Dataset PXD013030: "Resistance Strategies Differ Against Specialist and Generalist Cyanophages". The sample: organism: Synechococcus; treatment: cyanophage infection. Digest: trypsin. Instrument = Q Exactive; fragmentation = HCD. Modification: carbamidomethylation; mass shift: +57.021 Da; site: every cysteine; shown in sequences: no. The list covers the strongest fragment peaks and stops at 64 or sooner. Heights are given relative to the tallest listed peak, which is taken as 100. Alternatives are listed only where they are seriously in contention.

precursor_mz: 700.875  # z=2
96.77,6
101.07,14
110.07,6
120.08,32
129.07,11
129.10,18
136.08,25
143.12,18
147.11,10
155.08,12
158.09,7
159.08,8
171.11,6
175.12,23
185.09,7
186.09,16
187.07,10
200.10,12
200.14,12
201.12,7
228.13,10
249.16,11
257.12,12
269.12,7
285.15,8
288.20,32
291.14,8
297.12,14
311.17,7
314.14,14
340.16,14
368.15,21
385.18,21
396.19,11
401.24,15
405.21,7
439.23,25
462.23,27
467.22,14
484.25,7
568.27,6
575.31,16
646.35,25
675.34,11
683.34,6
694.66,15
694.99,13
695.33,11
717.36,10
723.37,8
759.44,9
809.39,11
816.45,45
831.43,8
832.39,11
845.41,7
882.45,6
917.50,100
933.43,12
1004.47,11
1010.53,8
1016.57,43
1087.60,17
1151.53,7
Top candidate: GAANAVTGIALGGSNK, probability 99%
Modifications: none
Monoisotopic mass: 1399.7419 Da
Bonds covered: 12 of 15
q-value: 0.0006
Interpreted peaks:
mz,ion
917.50,y10
816.45,y9
1016.57,y11
462.23,y5
646.35,y7
385.18,b5
368.15,b5-NH3
143.12,internal-AV-CO
129.10,y1-H2O
1087.60,y12
186.09,internal-AN
575.31,y6
467.22,b6-NH3
314.14,b4
297.12,b4-NH3
101.07,a2
200.10,b3
257.12,internal-AAN
129.07,b2
147.11,y1
228.13,internal-LGG
759.44,y8
159.08,internal-TG
285.15,internal-NAV
484.25,b6
201.12,internal-VT
158.09,internal-AN-CO
405.21,y4
171.11,internal-AV
568.27,b7-NH3